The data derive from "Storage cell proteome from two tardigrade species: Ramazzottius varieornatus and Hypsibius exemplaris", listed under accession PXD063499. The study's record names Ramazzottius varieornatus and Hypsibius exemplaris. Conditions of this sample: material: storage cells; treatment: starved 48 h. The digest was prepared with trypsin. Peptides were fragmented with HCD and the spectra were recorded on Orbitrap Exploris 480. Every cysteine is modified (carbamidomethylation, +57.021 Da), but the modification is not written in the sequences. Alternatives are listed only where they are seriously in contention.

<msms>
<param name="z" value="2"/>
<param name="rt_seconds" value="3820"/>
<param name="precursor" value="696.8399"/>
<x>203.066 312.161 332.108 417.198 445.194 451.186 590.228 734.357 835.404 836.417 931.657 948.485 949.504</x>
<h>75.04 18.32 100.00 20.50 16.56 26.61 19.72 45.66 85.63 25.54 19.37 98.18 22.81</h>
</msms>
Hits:
#1 SDELLTEEETVK 90%
PTMs: none | Mass error: -1.1 ppm | Explained intensity: 77% | Bond coverage: 5 of 11 | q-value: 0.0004 | Protein match: Glycogen [starch] synthase (BV898_08769, A0A1W0WPQ5)
Fragment ions: 203.066 (b2) | 332.108 (b3) | 417.198 (a4) | 445.194 (b4) | 734.357 (y6) | 835.404 (y7) | 948.485 (y8)